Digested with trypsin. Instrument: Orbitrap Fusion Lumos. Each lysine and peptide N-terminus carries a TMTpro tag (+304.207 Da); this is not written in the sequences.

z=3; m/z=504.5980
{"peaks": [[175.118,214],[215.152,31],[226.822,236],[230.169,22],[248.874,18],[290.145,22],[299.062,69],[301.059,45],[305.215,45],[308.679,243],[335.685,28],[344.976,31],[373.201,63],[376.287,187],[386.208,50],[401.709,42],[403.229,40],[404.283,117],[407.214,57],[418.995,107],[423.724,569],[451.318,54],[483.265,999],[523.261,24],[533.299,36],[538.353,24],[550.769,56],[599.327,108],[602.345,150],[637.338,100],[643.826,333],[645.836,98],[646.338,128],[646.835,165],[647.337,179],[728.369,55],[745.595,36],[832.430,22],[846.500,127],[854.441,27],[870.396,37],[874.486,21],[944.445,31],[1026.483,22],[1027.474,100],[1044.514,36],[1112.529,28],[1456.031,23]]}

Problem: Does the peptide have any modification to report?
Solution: Yes. What should be reported: oxidation on M2.

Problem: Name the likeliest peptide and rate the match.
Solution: VM[Oxidation]DTEGRIDR (0.99)

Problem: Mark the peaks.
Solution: 175.118 (y_1), 290.145 (y_2), 305.215 (tag ion), 308.679 (y_5^2), 373.201 (y_6^2), 376.287 (a_1), 403.229 (y_3), 404.283 (b_1), 423.724 (y_7^2), 483.265 (prec-64^3), 599.327 (y_5-17), 602.345 (b_3-64), 728.369 (y_6-17), 832.430 (b_5-64), 944.445 (y_8-17)

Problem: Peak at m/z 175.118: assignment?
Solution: The identity of the m/z 175.118 peak is y_1: the last residue (R), charge 1+.

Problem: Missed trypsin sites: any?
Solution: 1, namely after R7.

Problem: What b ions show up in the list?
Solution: b1.